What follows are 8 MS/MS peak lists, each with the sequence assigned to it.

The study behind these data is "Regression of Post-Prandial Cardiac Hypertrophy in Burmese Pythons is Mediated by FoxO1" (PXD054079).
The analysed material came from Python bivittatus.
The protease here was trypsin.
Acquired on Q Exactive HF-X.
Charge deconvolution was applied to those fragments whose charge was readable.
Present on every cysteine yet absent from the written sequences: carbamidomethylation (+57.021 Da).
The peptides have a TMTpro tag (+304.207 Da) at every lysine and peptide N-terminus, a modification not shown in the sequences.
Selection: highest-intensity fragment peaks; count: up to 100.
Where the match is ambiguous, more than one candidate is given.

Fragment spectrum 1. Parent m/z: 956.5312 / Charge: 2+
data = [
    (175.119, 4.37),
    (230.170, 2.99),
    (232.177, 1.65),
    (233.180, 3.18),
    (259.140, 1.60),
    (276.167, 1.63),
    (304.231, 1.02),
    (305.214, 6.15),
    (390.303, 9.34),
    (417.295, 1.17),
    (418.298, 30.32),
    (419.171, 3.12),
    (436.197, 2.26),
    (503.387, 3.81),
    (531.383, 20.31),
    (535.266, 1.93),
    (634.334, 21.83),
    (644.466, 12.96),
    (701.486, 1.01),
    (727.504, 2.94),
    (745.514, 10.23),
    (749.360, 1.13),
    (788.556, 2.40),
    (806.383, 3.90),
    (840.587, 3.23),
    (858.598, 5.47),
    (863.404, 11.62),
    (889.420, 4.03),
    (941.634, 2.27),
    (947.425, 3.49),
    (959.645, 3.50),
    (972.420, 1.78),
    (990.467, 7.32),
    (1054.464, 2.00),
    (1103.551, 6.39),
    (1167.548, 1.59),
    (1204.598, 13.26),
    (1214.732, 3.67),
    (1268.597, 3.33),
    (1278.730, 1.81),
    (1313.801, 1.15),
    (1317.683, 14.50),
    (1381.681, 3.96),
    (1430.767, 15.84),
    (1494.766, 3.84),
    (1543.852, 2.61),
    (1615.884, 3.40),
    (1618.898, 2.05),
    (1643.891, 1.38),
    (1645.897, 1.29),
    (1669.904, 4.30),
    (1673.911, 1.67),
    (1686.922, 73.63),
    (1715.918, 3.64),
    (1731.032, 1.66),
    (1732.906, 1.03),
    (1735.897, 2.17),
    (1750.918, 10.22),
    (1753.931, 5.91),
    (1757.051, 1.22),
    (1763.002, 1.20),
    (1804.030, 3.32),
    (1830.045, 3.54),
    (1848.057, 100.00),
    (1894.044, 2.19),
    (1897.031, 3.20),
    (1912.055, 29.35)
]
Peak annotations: b1+ = 418.298, parent+ = 1912.055, y5+ = 634.334, b2+ = 531.383, y13-CH4SO+ = 1430.767, y12-CH4SO+ = 1317.683, y11-CH4SO+ = 1204.598, b3+ = 644.466, b4+ = 745.514, a1+ = 390.303, y9-CH4SO+ = 990.467, y10-CH4SO+ = 1103.551, tag ion = 305.214, b5+ = 858.598, y1+ = 175.119, y8-CH4SO+ = 889.420, y12+ = 1381.681, y7+ = 806.383, y13+ = 1494.766, a2+ = 503.387, b9-CH4SO+ = 1214.732, b6+ = 959.645, y11+ = 1268.597, b5-H2O+ = 840.587, y3-NH3+ = 419.171, b4-H2O+ = 727.504, b6-H2O+ = 941.634, y3+ = 436.197, b12-H2O+ = 1618.898, y9+ = 1054.464, y4+ = 535.266, b9+ = 1278.730, y2+ = 276.167, y2-NH3+ = 259.140, y10+ = 1167.548, b10-CH4SO+ = 1313.801, y6+ = 749.360
Suggested sequence: LILTLTM[Oxidation]GDVVCTR
Chance of being right: 0.99
Calculated monoisotopic mass: 1911.0494 Da
Protein match: Fatty acid-binding protein, heart (LOC103048837, A0A9F5MPM9)
Protein's organism: Python bivittatus
Measured neutral mass: 1911.048 Da

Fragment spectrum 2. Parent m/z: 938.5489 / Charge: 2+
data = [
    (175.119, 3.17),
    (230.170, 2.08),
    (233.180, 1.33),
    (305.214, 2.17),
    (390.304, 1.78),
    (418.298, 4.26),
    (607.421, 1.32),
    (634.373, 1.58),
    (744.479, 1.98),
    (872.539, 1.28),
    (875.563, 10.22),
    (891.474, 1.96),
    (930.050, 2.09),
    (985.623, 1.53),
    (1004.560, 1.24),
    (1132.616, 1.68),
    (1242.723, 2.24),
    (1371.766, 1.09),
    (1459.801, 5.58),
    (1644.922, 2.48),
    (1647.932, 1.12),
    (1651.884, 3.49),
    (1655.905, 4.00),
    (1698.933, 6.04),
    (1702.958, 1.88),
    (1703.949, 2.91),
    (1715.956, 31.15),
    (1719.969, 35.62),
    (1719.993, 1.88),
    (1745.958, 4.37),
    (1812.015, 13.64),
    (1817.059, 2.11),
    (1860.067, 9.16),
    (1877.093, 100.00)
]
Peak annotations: b1+ = 418.298, y1+ = 175.119, y7+ = 1242.723, tag ion = 305.214, y3+ = 744.479, b5+ = 891.474, a1+ = 390.304, b7+ = 1132.616, b3+ = 634.373, y5+ = 985.623, y2+ = 607.421, y4+ = 872.539, b6+ = 1004.560, y8+ = 1371.766
Suggested sequence: LSEQELQHKR
Chance of being right: 0.90
Calculated monoisotopic mass: 1875.0823 Da
Protein match: MICOS complex subunit MIC60 (IMMT, A0A9F2RAL8)
Protein's organism: Python bivittatus
Measured neutral mass: 1875.083 Da

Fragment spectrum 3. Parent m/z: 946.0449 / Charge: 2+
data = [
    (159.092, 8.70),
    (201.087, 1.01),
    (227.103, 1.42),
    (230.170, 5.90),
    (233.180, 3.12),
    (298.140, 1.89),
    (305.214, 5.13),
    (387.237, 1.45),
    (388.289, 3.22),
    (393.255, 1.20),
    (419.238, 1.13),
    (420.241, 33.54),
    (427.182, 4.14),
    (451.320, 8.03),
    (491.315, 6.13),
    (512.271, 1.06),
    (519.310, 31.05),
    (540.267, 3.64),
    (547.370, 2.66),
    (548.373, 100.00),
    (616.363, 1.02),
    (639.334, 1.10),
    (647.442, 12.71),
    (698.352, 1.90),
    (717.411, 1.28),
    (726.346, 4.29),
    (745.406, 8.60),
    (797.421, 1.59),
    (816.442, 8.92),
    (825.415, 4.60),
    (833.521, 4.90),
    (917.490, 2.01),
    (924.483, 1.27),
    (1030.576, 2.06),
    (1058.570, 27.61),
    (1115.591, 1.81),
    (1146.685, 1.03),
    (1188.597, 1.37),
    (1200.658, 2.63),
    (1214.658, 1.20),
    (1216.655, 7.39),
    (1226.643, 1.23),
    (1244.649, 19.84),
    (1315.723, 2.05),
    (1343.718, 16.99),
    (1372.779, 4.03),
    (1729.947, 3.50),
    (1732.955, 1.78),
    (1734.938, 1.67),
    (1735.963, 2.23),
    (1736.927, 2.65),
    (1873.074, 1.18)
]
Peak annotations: y2+ = 548.373, b1+ = 420.241, b2+ = 519.310, b7+ = 1058.570, b8+ = 1244.649, b9+ = 1343.718, y3+ = 647.442, b5+ = 816.442, imm. W = 159.092, b4+ = 745.406, y1+ = 451.320, a8+ = 1216.655, a2+ = 491.315, tag ion = 305.214, y4+ = 833.521, int. PEAELW = 726.346, int. PEAE = 427.182, y9+ = 1372.779, int. PEAEL = 540.267, a7+ = 1030.576, a9+ = 1315.723, int. PEA = 298.140, int. PE = 227.103, a4+ = 717.411, b8-H2O+ = 1226.643, y7+ = 1146.685, b3+ = 616.363, int. EA = 201.087
Suggested sequence: DVPEAELWVPK
Chance of being right: 0.99
Calculated monoisotopic mass: 1890.0748 Da
Protein match: Carboxylic ester hydrolase (LOC103053034, A0A9F2RCQ7)
Protein's organism: Python bivittatus
Measured neutral mass: 1890.075 Da

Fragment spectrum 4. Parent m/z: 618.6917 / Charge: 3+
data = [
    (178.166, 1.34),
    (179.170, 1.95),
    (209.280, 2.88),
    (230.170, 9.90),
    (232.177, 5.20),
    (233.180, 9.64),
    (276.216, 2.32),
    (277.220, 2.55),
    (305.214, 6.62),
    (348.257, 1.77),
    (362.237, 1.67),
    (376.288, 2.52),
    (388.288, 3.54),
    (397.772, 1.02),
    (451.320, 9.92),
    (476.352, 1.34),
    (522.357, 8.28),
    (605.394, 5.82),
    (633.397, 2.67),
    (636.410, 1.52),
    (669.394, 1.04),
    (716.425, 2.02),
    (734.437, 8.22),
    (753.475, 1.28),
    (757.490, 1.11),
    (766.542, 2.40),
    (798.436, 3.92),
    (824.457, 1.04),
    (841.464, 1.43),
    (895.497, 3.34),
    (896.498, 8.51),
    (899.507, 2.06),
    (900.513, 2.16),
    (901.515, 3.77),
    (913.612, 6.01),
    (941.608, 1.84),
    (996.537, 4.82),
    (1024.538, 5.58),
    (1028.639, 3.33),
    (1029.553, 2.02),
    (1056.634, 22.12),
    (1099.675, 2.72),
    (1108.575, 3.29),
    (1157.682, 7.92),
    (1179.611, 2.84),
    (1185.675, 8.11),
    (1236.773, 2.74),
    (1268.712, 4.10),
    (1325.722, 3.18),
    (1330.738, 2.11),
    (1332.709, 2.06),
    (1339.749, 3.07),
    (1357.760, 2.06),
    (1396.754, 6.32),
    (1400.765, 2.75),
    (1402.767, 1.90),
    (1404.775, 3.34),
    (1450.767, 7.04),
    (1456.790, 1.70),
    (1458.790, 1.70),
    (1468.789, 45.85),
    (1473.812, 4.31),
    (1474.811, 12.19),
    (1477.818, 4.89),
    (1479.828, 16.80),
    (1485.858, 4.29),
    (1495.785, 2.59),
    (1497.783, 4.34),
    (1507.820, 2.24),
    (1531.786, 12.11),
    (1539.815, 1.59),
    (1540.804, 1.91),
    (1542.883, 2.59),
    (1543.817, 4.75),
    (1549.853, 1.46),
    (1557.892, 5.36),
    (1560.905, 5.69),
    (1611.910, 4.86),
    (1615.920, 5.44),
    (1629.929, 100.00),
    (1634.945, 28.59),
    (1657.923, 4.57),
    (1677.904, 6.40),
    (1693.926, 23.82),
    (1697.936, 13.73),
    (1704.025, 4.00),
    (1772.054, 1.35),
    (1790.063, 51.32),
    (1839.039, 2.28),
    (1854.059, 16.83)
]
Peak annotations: b4+ = 1056.634, parent+ = 1854.059, y7-H2O+ = 1474.811, y1+ = 451.320, y2+ = 522.357, y4-CH4SO+ = 734.437, b5+ = 1185.675, a5+ = 1157.682, tag ion = 305.214, a3+ = 913.612, y3-CH4SO+ = 605.394, y6-CH4SO+ = 996.537, b6-CH4SO+ = 1268.712, y4+ = 798.436, a4+ = 1028.639, b7-CH4SO+ = 1339.749, a2+ = 766.542, b6+ = 1332.709, b3+ = 941.608, b1+ = 362.237, y3+ = 669.394, b2++ = 397.772
Suggested sequence: GKFDEM[Oxidation]AK
Chance of being right: 0.90
Calculated monoisotopic mass: 1853.0539 Da
Protein match: High mobility group protein B3 (HMGB3, A0A9F2R5V1)
Protein's organism: Python bivittatus
Measured neutral mass: 1853.053 Da

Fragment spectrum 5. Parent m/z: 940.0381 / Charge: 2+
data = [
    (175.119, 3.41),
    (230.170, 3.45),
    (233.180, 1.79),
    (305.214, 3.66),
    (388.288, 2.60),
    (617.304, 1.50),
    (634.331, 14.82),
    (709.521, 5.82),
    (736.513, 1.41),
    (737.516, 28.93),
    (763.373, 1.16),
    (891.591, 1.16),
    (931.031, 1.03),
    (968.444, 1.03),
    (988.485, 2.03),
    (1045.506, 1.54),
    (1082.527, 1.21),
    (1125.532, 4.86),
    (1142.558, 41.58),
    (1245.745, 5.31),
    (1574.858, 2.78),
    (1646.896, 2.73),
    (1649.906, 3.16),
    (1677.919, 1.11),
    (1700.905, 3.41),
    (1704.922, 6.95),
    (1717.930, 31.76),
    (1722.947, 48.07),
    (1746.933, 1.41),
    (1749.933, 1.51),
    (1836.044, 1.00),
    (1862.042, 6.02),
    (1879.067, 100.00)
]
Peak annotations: parent+ = 1879.067, y10+ = 1142.558, b1+ = 737.516, y5+ = 634.331, a1+ = 709.521, b6+ = 1245.745, y10-NH3+ = 1125.532, tag ion = 305.214, y1+ = 175.119, y8+ = 988.485, y9+ = 1045.506, y5-NH3+ = 617.304, b3+ = 891.591, y6+ = 763.373, parent-H2O++ = 931.031
Suggested sequence: KPGPQEPTFNR
Chance of being right: 0.99
Calculated monoisotopic mass: 1878.0609 Da
Protein match: COP9 signalosome complex subunit 8 (COPS8, A0A9F2N9N2)
Protein's organism: Python bivittatus
Measured neutral mass: 1878.062 Da

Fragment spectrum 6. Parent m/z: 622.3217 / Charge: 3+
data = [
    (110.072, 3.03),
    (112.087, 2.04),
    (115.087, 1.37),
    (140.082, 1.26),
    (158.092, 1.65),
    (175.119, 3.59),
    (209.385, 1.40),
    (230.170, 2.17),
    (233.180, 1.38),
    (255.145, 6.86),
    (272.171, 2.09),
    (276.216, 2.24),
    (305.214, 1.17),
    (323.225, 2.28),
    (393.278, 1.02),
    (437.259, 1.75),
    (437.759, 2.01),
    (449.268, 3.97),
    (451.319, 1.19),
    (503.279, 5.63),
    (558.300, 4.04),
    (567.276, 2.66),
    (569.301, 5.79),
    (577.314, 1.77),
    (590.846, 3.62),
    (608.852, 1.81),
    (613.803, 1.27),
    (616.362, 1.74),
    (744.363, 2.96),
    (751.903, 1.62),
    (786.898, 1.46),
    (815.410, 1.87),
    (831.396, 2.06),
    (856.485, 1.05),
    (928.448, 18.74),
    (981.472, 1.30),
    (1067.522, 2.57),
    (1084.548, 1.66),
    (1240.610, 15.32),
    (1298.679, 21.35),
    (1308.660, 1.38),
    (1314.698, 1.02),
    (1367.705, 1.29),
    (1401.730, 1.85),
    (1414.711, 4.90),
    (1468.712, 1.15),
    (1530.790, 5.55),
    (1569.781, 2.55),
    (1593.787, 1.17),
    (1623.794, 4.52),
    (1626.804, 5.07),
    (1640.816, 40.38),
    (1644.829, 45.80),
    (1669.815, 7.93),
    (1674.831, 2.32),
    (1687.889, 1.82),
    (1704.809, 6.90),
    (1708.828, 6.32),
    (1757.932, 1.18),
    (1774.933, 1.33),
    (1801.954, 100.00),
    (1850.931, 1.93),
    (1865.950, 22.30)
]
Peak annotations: y12+ = 1298.679, y9+ = 928.448, y2-NH3+ = 255.145, b2-CH4SO+ = 503.279, y5+ = 558.300, y1+ = 175.119, y7+ = 744.363, b2+ = 567.276, y10-NH3+ = 1067.522, y2+ = 272.171, y8+ = 831.396, imm. R-NH3 = 112.087, b11-CH4SO+ = 1401.730, b3-CH4SO+ = 616.362, y10+ = 1084.548, y1-NH3+ = 158.092, b12+ = 1593.787, tag ion = 305.214, b10-CH4SO+ = 1314.698
Suggested sequence: M[Oxidation]DLTRPSGEASQPR
Chance of being right: 0.99
Calculated monoisotopic mass: 1863.9434 Da
Protein match: Protein KIAA0100 homolog isoform X1 (KIAA0100, A0A9F2R4W5)
Protein's organism: Python bivittatus
Measured neutral mass: 1863.943 Da

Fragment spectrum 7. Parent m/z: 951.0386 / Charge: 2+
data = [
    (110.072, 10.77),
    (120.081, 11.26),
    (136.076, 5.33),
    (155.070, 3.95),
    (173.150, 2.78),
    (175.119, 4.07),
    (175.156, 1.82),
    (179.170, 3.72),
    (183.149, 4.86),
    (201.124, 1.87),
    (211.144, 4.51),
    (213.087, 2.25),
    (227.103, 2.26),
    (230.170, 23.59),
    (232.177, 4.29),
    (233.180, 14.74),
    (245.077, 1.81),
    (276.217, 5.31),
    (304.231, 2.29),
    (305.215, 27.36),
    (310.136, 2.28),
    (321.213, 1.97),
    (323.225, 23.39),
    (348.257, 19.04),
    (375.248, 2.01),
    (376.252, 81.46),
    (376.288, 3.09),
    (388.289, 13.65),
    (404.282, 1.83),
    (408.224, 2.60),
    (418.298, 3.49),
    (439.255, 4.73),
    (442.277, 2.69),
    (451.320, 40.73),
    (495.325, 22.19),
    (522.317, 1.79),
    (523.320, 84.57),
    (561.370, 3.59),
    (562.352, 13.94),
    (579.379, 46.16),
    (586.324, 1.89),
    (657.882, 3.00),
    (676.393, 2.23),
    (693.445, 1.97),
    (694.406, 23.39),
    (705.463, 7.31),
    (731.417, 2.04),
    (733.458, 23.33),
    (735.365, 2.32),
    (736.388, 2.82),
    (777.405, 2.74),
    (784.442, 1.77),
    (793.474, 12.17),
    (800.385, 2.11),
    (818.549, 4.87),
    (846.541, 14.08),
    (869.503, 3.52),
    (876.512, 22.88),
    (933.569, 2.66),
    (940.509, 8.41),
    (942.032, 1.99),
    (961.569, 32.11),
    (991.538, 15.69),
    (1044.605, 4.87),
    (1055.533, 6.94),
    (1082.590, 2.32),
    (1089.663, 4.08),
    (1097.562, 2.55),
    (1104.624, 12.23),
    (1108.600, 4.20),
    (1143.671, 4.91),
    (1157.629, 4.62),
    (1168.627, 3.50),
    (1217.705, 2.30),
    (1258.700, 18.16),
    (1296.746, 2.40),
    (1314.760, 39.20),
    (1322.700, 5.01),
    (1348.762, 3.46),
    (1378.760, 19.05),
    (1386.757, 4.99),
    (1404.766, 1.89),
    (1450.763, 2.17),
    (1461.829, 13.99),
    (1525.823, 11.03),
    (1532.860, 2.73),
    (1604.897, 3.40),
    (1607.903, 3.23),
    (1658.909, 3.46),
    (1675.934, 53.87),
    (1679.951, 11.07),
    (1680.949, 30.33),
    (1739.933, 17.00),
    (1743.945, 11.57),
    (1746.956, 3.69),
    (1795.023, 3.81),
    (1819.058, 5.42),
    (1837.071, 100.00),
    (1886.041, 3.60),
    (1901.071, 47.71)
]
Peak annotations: b2+ = 523.320, b1+ = 376.252, parent+ = 1901.071, y2+ = 579.379, y1+ = 451.320, y9-CH4SO+ = 1314.760, b6+ = 961.569, tag ion = 305.215, y3+ = 694.406, b4+ = 733.458, y5-CH4SO+ = 876.512, a2+ = 495.325, y9+ = 1378.760, a1+ = 348.257, b9-CH4SO+ = 1258.700, y6-CH4SO+ = 991.538, b5+ = 846.541, y10-CH4SO+ = 1461.829, y2-NH3+ = 562.352, y7-CH4SO+ = 1104.624, y4+ = 793.474, imm. F = 120.081, y10+ = 1525.823, y5+ = 940.509, a4+ = 705.463, y6+ = 1055.533, b9+ = 1322.700, b10-CH4SO+ = 1386.757, b8-CH4SO+ = 1143.671, a5+ = 818.549, b7-CH4SO+ = 1044.605, int. PL-CO = 183.149, int. PLLD = 439.255, int. PL = 211.144, b7+ = 1108.600, y2-H2O+ = 561.370, y7+ = 1168.627, a6+ = 933.569, y8-CH4SO+ = 1217.705, y3-H2O+ = 676.393, b10+ = 1450.763, parent-H2O++ = 942.032
Suggested sequence: AFPLLDM[Oxidation]VDQK
Chance of being right: 0.99
Calculated monoisotopic mass: 1900.0625 Da
Protein match: Haloacid dehalogenase-like hydrolase domain-containing 5 (HDHD5, A0A9F2RAV0)
Protein's organism: Python bivittatus
Measured neutral mass: 1900.063 Da

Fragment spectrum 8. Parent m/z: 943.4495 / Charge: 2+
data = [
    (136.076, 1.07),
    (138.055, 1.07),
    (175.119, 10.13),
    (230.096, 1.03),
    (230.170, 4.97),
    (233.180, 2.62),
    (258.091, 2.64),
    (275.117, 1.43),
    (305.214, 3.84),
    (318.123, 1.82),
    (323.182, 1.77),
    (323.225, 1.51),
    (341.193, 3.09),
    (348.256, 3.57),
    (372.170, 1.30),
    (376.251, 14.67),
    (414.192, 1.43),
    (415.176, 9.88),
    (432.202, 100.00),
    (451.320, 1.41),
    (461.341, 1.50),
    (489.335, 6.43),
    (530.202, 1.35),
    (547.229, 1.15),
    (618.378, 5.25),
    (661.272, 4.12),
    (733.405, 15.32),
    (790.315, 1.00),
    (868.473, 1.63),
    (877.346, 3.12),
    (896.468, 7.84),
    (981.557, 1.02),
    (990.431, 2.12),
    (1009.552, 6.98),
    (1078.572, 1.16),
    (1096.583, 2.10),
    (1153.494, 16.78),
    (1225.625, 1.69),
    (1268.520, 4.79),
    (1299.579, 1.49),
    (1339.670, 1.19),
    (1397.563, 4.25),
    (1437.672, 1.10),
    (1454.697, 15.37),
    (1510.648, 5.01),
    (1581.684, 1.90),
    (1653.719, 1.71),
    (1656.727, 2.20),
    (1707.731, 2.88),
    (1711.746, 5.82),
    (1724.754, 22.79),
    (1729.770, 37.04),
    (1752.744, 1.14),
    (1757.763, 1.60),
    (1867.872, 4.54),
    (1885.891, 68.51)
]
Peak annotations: y3+ = 432.202, parent+ = 1885.891, y9+ = 1153.494, b10+ = 1454.697, b4+ = 733.405, b1+ = 376.251, y1+ = 175.119, y3-NH3+ = 415.176, b5+ = 896.468, b6+ = 1009.552, b2+ = 489.335, b3+ = 618.378, y12+ = 1510.648, y10+ = 1268.520, y11+ = 1397.563, y5+ = 661.272, tag ion = 305.214, a1+ = 348.256, y7+ = 877.346, int. PC = 258.091, y8+ = 990.431, b7+ = 1096.583, y2-NH3+ = 318.123, b8+ = 1225.625, a5+ = 868.473, a2+ = 461.341, y3-H2O+ = 414.192, y4-NH3+ = 530.202, b9+ = 1339.670, b7-H2O+ = 1078.572, y4+ = 547.229, b10-NH3+ = 1437.672, imm. Y = 136.076, int. PC-CO = 230.096, a6+ = 981.557, y6+ = 790.315
Suggested sequence: AIEDYLSENDPCR
Chance of being right: 0.99
Calculated monoisotopic mass: 1884.8848 Da
Protein match: Complement component C7 (C7, A0A9F2WL54)
Protein's organism: Python bivittatus
Measured neutral mass: 1884.884 Da